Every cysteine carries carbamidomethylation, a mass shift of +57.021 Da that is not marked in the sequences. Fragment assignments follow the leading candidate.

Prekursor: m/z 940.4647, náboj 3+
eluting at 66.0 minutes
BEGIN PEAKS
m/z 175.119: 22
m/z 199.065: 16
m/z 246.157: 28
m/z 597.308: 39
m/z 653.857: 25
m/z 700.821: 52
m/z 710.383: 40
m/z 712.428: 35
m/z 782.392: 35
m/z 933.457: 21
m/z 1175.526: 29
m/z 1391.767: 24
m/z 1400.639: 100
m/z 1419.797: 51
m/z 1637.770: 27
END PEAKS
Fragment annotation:
y1 175.119
y2 246.157
b9++ 597.308
b10++ 653.857
y12++ 700.821
b11++ 710.383
y7 782.392
y10 1175.526
y12 1400.639
b11 1419.797
Best match: LDKDEIRHWILPQDYDHAQAEAR (confidence 0.90)
Mods: none
Formula: C124H187N37O39
Theoretical neutral mass: 2818.3787 Da
Precursor mass error: -2.3 ppm
Intensity explained: 77%
Backbone bonds with an ion: 7 of 22
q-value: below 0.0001
Taxon: Homo sapiens
Precursor neutral mass: 2818.372 Da
Residues the ladder does not order: L1-W9, P12-Q13, D14-D16, H17-E21

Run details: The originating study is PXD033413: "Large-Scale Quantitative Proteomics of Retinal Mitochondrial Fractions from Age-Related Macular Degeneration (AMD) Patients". The sample is from Homo sapiens. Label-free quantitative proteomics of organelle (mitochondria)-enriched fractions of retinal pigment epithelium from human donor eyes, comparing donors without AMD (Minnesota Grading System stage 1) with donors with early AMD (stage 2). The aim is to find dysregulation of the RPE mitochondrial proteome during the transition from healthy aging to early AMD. The proteins were cleaved with trypsin. Instrument = Orbitrap Fusion Lumos.